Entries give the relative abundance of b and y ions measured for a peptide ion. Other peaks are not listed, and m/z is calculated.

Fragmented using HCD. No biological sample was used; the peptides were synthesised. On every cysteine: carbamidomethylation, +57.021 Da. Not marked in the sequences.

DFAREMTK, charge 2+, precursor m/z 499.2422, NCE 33
147.113;913 "y1", 248.160;485 "y2", 263.103;228 "b2", 310.145;29 "b5(2+)", 368.195;86 "y6(2+)", 379.201;114 "y3",
426.189;29 "b7(2+)", 441.729;999 "y7(2+)", 490.241;400 "b4", 508.244;57 "y4", 619.283;428 "b5", 664.345;114 "y5",
735.382;514 "y6", 750.324;599 "b6", 851.372;371 "b7"

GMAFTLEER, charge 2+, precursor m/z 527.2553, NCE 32
175.119;110 "y1", 189.069;659 "b2", 260.106;420 "b3", 304.162;200 "y2", 324.172;20 "y5(2+)", 397.706;40 "y6(2+)",
407.175;20 "b4", 433.204;200 "y3", 508.222;10 "b5", 546.288;400 "y4", 647.336;999 "y5", 794.404;749 "y6",
865.441;889 "y7"

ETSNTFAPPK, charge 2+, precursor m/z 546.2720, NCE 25
147.113;30 "y1", 231.098;70 "b2", 244.166;130 "y2", 341.218;999 "y3", 412.255;210 "y4", 431.227;30 "y8(2+)",
481.751;20 "y9(2+)", 533.220;10 "b5", 559.324;160 "y5", 660.372;150 "y6", 751.326;20 "b7", 774.414;70 "y7",
861.446;230 "y8", 962.494;20 "y9"